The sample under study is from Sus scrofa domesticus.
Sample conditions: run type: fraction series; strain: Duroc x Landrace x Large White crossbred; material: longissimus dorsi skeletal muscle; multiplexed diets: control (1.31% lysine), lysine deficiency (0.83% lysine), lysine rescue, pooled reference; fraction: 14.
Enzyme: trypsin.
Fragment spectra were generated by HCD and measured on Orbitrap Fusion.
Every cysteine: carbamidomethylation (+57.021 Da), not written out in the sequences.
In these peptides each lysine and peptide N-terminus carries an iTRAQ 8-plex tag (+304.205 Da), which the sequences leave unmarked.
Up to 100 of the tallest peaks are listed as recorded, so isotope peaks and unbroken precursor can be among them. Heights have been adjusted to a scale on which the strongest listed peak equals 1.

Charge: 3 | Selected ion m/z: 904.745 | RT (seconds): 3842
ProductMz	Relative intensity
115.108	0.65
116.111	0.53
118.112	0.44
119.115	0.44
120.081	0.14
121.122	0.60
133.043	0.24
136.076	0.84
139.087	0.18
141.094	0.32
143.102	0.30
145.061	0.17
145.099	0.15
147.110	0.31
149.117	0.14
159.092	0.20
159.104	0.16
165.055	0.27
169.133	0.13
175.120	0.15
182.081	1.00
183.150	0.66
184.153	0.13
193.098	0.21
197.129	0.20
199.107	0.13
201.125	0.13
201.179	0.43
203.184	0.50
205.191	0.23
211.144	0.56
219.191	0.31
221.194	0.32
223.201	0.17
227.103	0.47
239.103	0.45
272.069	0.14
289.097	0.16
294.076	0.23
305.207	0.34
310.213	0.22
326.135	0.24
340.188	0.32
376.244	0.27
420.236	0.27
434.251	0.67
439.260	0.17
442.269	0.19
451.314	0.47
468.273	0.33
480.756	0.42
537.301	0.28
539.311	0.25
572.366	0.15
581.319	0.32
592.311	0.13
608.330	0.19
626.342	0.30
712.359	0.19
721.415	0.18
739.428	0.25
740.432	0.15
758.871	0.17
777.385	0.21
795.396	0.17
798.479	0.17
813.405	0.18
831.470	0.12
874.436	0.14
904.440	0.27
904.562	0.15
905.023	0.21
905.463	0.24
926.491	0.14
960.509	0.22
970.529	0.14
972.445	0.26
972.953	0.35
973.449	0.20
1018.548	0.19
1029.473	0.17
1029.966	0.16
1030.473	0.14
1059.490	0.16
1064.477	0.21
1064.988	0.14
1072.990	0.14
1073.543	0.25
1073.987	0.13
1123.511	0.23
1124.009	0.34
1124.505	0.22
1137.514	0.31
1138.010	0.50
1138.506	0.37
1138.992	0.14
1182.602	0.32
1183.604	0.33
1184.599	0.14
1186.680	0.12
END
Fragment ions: 115.108 = reporter ion, 116.111 = reporter ion, 118.112 = reporter ion, 119.115 = reporter ion, 121.122 = reporter ion, 133.043 = imm C(cam), 136.076 = imm Y, 159.092 = imm W, 182.081 = y1, 239.103 = y2, 326.135 = y3, 434.251 = b1, 581.319 = b2, 712.359 = b3, 795.396 = b4-H2O, 813.405 = b4, 926.491 = b5, 972.445 = b13++, 972.953 = b13++ isotope, 973.449 = b13++ 2nd isotope, 1029.473 = b15++, 1029.966 = b15++ isotope, 1030.473 = b15++ 2nd isotope, 1064.477 = b16-NH3++, 1064.988 = b16-NH3++ isotope, 1072.990 = b16++, 1137.514 = b17++, 1138.010 = b17++ isotope, 1138.506 = b17++ 2nd isotope
Candidate: EFMTLCWSRPESDGGSEISGY (firm, 99%)
Formula: C110[13C]7H174N29[15N]O40S2 | Intensity explained: 38% | Bonds covered: 12 of 20 | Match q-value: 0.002 | Neutral mass: 2711.213 Da | Residues the ladder does not order: C6-D13